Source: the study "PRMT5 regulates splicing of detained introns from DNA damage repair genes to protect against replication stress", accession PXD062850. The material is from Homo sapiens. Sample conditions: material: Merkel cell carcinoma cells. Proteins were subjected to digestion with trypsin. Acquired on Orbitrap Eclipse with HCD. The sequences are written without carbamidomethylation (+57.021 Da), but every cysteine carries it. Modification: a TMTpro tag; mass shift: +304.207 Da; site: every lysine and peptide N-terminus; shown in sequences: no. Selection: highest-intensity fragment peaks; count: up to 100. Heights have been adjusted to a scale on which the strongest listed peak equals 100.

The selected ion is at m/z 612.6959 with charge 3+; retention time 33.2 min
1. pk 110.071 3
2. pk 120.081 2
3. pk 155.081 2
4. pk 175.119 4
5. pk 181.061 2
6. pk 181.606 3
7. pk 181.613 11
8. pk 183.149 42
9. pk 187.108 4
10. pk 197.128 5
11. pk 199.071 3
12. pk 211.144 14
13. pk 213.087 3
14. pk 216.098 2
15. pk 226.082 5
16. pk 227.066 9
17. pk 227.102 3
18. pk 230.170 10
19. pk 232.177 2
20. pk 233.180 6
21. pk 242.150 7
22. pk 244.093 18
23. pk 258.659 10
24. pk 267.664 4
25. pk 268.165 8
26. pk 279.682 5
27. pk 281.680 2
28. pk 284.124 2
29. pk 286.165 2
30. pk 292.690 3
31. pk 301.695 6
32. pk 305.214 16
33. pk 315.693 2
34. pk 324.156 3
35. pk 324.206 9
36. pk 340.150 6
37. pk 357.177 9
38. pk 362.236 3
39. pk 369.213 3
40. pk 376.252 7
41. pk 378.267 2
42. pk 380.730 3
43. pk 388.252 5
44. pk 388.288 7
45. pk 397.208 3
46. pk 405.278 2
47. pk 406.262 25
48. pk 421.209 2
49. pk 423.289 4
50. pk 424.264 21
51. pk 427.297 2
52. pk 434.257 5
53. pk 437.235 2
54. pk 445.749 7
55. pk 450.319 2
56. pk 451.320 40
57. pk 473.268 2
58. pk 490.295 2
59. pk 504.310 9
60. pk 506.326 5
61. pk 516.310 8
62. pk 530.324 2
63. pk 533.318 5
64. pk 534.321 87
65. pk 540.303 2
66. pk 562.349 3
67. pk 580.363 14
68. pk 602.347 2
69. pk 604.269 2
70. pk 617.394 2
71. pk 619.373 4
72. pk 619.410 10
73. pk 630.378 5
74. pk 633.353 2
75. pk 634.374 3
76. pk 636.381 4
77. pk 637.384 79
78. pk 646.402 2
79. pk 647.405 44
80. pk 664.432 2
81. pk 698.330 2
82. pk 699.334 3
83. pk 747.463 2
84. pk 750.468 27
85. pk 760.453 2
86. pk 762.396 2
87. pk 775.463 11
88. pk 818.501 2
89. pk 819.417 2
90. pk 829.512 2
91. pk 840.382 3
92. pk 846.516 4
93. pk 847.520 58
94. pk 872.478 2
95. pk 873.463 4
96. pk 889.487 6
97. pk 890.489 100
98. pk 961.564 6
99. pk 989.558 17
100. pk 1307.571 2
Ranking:
- TQLQDVPLGEK (very high)
Modified residues: only the fixed ones
Molecular formula: C69[13C]14H140N16[15N]4O25
Mass error: +0.5 ppm
Intensity explained: 74%
Cleavages seen: 10 of 10
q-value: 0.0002
Protein's organism: Homo sapiens
Measured neutral mass: 1835.066 Da
Residues the ladder does not order: none
Matched peaks: {"internal-PL-CO": 183.149, "internal-VP": 197.128, "internal-PL": 211.144, "internal-QD-CO": 216.098, "internal-QL": 242.150, "internal-QD": 244.093, "internal-PLG": 268.165, "y2-H2O++": 281.680, "cleaved tag": 305.214, "internal-LQD": 357.177, "a1+": 378.267, "internal-PLGE": 397.208, "b1+": 406.262, "y5++": 424.264, "y1+": 451.320, "a2+": 506.326, "b2-H2O+": 516.310, "b2+": 534.321, "y2-H2O+": 562.349, "y2+": 580.363, "y3-H2O+": 619.373, "a3+": 619.410, "b3-NH3+": 630.378, "y3+": 637.384, "b3+": 647.405, "y4+": 750.468, "b4+": 775.463, "y5-H2O+": 829.512, "y5+": 847.520, "b5-H2O+": 872.478, "b5-NH3+": 873.463, "b5+": 890.489, "a6+": 961.564, "b6+": 989.558}